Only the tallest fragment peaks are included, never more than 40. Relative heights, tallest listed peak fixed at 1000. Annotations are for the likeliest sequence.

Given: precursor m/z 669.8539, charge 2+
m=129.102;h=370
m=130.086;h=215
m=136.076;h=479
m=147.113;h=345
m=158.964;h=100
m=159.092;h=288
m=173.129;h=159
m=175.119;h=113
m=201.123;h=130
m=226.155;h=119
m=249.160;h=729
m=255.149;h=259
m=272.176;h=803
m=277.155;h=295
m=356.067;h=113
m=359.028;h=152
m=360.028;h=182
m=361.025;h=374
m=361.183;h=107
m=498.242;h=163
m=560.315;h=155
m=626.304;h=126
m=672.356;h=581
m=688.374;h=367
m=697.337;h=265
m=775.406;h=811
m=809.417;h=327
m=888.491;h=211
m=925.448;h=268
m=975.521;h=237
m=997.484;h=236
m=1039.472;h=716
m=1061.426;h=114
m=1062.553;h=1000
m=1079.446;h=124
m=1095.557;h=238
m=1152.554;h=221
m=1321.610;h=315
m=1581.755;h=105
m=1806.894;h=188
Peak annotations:
y1+ 175.119
y5+ 560.315
y7+ 688.374
y8+ 775.406
y9+ 888.491
y10+ 975.521
y11+ 1062.553
b2+ 277.155
a2+ 249.160
Imm-Y 136.076
Top candidate: YISSLSGAAVQSR 0.99
Mods: none | Precursor mass error: -0.5 ppm | Explained intensity: 36% | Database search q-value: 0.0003 | Protein match: DUF2070-domain containing protein (NVIE_001540, A0A060HFG8) | Position in protein: 311-323 | Taxon: Nitrososphaera viennensis | Measured neutral mass: 1337.693 Da

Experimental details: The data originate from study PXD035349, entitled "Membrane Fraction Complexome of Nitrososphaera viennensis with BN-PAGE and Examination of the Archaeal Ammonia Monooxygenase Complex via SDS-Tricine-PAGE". The sample was sourced from Nitrososphaera viennensis EN76. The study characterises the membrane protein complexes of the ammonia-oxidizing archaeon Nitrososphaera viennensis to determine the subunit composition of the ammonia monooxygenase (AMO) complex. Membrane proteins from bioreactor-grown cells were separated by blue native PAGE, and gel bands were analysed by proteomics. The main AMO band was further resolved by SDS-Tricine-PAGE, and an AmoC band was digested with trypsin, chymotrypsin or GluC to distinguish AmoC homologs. Conditions of this sample: strain: EN76; material: membrane fraction; medium: freshwater medium with ammonium chloride and pyruvate; setting: continuous bioreactor culture; extract: n-dodecyl-beta-D-maltoside solubilised membrane proteins, gel bands. Protease used: trypsin. The experiment used Q Exactive HF as its mass spectrometer. The peak lists were processed by MaxQuant, which moves fragments of known charge to their 1+ m/z.